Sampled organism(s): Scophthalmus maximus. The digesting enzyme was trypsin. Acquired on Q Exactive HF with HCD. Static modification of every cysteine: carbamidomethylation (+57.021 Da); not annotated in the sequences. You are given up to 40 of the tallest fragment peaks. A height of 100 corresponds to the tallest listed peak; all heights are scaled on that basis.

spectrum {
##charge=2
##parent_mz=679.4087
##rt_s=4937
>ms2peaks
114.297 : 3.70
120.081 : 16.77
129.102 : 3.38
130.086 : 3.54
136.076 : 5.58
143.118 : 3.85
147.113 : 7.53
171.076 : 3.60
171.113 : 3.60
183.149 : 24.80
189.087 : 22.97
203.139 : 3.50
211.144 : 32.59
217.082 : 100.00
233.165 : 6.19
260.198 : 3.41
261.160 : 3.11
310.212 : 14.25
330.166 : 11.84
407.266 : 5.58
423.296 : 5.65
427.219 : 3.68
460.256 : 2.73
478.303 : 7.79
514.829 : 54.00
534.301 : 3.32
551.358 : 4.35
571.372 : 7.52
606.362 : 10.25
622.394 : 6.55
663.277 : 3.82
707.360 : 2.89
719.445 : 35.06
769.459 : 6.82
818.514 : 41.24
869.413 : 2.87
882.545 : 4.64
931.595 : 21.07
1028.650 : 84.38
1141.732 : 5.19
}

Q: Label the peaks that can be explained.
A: {"immonium F": 120.081, "y1-H2O": 129.102, "y1-NH3": 130.086, "y1": 147.113, "internal LP-CO": 183.149, "a2": 189.087, "internal LP": 211.144, "b2": 217.082, "internal FL-CO": 233.165, "y2": 260.198, "internal FL": 261.160, "internal PLV": 310.212, "b3": 330.166, "y3": 407.266, "internal LPLV": 423.296, "b4": 427.219, "internal IQAF": 460.256, "y4": 478.303, "y9++": 514.829, "internal PLVIQ": 551.358, "y10++": 571.372, "y5": 606.362, "internal PLVIQA": 622.394, "y6": 719.445, "y7": 818.514, "y8": 931.595, "y9": 1028.650, "y10": 1141.732}

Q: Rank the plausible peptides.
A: SELPLVIQAFLK
Probability correct: 99%

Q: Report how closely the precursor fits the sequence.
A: Taking 679.4081 as the calculated m/z, the error equals +0.9 ppm.

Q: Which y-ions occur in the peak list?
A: y1, y2, y3, y4, y5, y6, y7, y8, y9 and y10.

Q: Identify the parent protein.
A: Guanine nucleotide-binding protein G(i) subunit alpha-2 (SMAX5B_002208, A0A2U9BFU0), residues 174 to 185; it is shared, with other genes numbering 2.

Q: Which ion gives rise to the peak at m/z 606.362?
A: The peak at m/z 606.362 is y5: the last 5 residues (QAFLK), charge 1+.